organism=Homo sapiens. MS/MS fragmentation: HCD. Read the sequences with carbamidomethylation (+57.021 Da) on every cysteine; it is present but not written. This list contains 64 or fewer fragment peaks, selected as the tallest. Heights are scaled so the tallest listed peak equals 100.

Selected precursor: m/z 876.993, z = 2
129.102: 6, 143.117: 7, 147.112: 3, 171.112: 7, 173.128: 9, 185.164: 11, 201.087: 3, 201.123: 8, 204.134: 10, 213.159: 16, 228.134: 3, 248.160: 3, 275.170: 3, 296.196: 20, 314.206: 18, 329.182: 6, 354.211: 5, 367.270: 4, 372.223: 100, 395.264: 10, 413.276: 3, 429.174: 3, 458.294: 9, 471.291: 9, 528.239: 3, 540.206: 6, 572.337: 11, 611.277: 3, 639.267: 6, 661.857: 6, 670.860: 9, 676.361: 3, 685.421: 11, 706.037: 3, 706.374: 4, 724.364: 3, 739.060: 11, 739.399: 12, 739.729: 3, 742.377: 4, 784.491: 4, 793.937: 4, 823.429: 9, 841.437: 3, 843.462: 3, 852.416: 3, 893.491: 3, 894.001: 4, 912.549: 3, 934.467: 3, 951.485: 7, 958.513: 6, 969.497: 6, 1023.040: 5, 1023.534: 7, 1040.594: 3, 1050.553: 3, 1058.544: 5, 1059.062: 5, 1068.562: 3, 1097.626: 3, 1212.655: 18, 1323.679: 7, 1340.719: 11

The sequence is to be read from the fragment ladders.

Charge 2+ and m/z 876.993 put the neutral mass of the precursor at 1751.971 Da.

y series from the C-terminal end, starting value H2O + H+ (19.018):
y1 147.112: +128.094 = K
y2 204.134: +57.022 = G
y3 275.170: +71.036 = A
y4 372.223: +97.053 = P
y5 471.291: +99.068 = V
y6 572.337: +101.046 = T
y7 685.421: +113.084 = L/I
y8 784.491: +99.070 = V
y9 912.549: +128.058 = Q
y11 1097.626: +185.077 = possibly A + N, or G + Q
y12 1212.655: +115.029 = D
y13 1340.719: +128.064 = Q
Remainder from the last y ion to MH+: 412.26 = residues not identified by this step

b series (read from the N-terminus; start 1.007, a proton):
b2 213.159: +212.152 = possibly L/I + V
b3 314.206: +101.047 = T
b4 413.276: +99.070 = V
b? 841.437: +428.161 = residues not identified by this step
b? 969.497: +128.060 = Q
b? 1068.562: +99.065 = V

The steps fix [gap 212.152]TVQD[gap 185.077]QVLTVPAGK, where a mass stands for residues that they leave open. Read L as L or I.

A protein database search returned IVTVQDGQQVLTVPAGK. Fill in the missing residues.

IV accounts for the 212.152 gap (calc. 212.152).
GQ accounts for the 185.077 gap (calc. 185.080).
The peptide's calculated mass is 1751.978 Da.

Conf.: near certain
Annotation: 129.102 is y1-H2O+, 147.112 is y1+, 173.128 is int. VT-CO, 185.164 is a2+, 201.123 is int. VT, 204.134 is y2+, 213.159 is b2+, 228.134 is int. VQ, 275.170 is y3+, 296.196 is b3-H2O+, 314.206 is b3+, 329.182 is int. TVQ, 354.211 is y4-H2O+, 372.223 is y4+, 395.264 is b4-H2O+, 413.276 is b4+, 429.174 is int. QDGQ, 471.291 is y5+, 572.337 is y6+, 661.857 is y13-H2O++, 670.860 is y13++, 685.421 is y7+, 784.491 is y8+, 823.429 is b8-H2O+, 841.437 is b8+, 912.549 is y9+, 951.485 is b9-H2O+, 969.497 is b9+, 1050.553 is b10-H2O+, 1068.562 is b10+, 1097.626 is y11+, 1212.655 is y12+, 1323.679 is y13-NH3+, 1340.719 is y13+